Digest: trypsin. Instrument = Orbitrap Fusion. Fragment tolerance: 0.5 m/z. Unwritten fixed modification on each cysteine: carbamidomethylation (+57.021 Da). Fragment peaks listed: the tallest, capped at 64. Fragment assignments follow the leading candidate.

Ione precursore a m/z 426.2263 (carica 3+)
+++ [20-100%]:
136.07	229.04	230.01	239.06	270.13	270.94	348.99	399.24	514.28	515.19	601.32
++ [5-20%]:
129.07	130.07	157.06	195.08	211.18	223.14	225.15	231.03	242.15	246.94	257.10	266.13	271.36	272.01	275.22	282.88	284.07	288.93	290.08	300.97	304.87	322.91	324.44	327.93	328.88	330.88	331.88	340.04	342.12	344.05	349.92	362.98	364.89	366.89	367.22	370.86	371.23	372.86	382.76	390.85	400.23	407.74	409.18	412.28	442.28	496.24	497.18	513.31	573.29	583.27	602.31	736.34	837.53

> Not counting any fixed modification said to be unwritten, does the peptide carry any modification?
No modifications to list.

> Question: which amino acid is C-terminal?
Lysine (K).

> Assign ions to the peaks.
- y2, 275.22
- y3, 412.28
- y4, 513.31
- b2, 270.13
- b3, 399.24
- b4, 514.28
- b5, 601.32
- b5-H2O, 583.27
- a2, 242.15
- a3, 371.23
- y1-H2O or a1, 129.07
- Imm-Y, 136.07
- b3 M+1, 400.23
- b4 M+1, 515.19
- b5 M+1, 602.31

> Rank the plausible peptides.
RLEDSYTHKK (99%)

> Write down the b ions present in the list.
b2, b3, b4 and b5.

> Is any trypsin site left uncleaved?
Cleavage did not occur after R1 and K9; the total is 2.

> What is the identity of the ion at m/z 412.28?
The peak at m/z 412.28 belongs to y3, i.e. the last 3 residues (HKK), charge 1+.

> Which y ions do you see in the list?
y2, y3 and y4.